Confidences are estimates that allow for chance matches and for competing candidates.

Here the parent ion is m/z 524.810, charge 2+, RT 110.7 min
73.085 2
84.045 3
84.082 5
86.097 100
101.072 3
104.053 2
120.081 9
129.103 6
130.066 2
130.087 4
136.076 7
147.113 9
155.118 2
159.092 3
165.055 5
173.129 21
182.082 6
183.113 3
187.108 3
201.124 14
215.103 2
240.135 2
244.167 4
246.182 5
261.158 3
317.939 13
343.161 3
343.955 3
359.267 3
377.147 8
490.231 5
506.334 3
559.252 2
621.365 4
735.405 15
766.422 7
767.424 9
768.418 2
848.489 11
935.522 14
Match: LSINDFIVK (prob. 99%)
Calculated mass: 1047.5964 Da
Explained intensity: 75%
Cleavages seen: 8 of 8
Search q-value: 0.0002
Protein: Acetyltransferase component of pyruvate dehydrogenase complex (NEMVEDRAFT_v1g227398, A7SQK2)
Protein positions: 242-250
Taxon: Nematostella vectensis
Observed mass: 1047.605 Da
Order not shown by the fragments: none
Assignments: 147.11 is y1, 246.18 is y2, 359.27 is y3, 506.33 is y4, 621.37 is y5, 735.41 is y6, 848.49 is y7, 935.52 is y8, 201.12 is b2, 129.10 is y1-H2O, 130.09 is y1-NH3, 183.11 is b2-H2O, 173.13 is a2, 261.16 is FI internal, 343.16 is IND internal, 377.15 is NDF internal, 490.23 is INDF internal, 84.08 is imm K-NH3, 86.10 is imm L/I, 120.08 is imm F

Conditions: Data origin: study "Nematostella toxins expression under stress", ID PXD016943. Sample: Nematostella vectensis. Sample details: material: whole polyps (3 females pooled); strain: North Carolina population; treatment: control (20 °C, normal conditions). Protease used: trypsin. The measurements used Q Exactive as the mass spectrometer and HCD for fragmentation.